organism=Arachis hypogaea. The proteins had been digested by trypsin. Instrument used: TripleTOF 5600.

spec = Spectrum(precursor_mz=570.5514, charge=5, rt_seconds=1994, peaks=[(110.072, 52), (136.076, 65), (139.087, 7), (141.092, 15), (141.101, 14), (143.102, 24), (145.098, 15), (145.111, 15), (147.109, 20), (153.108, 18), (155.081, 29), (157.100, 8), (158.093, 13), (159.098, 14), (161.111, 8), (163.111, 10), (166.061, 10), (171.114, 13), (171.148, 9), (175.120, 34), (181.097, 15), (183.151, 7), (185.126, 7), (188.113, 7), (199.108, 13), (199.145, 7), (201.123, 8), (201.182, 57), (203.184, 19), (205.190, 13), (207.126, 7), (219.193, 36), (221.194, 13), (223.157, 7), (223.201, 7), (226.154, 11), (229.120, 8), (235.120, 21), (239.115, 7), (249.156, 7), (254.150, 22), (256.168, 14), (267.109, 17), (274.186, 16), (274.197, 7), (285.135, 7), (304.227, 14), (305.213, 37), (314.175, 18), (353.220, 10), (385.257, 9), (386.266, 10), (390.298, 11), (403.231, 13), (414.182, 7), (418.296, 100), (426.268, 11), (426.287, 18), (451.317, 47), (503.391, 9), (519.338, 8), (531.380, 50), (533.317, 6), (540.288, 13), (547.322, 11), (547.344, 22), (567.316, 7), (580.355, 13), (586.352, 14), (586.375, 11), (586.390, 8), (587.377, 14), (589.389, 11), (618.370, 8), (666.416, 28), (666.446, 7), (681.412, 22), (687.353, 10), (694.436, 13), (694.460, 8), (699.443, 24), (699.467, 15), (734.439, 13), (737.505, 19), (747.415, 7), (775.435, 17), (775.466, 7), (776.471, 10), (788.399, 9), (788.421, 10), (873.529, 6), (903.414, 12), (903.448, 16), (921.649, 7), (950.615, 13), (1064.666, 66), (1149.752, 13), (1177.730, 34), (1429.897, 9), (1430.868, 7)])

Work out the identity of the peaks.
y1 +K[+304.2054]	451.317
y2 +E	580.355
y3 +T	681.412
b1 +[+304.2054]-K[+304.2054]	737.505
b2^2 +N	426.287
b3 +V	950.615
b4 +N	1064.666
b5 +L	1177.730
b5^2	589.389
b7^2 +PG	666.416
b8 +V	1430.868
y4-H2O	776.471
a5	1149.752
whole tag	305.213

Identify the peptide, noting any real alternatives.
* [+304.2054]-K[+304.2054]NVNLPGVVVDLPTLTEK[+304.2054]	firm

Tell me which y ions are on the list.
y1, y2 and y3.

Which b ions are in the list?
b1, b2, b3, b4, b5, b7 and b8.